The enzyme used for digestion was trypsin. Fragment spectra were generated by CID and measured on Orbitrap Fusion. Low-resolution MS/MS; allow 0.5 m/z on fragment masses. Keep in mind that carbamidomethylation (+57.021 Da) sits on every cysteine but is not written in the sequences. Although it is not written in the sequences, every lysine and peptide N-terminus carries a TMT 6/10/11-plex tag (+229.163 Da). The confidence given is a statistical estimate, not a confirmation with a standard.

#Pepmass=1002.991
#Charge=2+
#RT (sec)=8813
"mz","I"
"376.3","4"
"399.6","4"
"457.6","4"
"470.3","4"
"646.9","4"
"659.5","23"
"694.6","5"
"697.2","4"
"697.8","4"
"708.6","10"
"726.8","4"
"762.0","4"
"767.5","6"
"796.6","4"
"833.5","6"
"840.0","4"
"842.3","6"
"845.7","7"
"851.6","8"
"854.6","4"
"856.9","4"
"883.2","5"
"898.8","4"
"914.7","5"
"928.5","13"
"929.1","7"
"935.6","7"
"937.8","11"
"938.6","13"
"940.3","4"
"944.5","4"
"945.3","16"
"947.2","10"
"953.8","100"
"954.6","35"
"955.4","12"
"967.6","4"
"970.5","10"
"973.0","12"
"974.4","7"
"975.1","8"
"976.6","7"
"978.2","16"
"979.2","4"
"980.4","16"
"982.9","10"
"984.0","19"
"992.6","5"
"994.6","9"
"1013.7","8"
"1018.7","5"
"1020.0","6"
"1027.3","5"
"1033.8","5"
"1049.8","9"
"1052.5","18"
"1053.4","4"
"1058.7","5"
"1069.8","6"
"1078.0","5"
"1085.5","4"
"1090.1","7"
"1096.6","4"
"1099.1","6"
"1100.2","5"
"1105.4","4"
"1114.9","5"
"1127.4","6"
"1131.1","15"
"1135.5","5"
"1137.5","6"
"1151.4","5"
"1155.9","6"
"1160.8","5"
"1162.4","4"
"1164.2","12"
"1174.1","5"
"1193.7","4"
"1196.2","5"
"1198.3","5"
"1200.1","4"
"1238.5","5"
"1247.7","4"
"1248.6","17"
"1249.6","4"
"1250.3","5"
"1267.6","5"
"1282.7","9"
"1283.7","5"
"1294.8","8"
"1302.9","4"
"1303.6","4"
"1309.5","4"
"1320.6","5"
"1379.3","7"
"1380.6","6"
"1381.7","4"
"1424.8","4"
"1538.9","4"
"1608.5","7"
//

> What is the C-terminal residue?
Lysine, i.e. K.

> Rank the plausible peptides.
{"FNFESVPES(+79.97)PGEK": "98%"}

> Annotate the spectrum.
y1+ (376.3), y4+ (659.5), y7+ (1052.5), b4+ (767.5), b5+ (854.6), b6-H2O+ (935.6), b9-H3PO4+ (1248.6), precursor-H3PO4++ (953.8), y7+ isotope (1053.4), b9-H3PO4+ isotope (1249.6)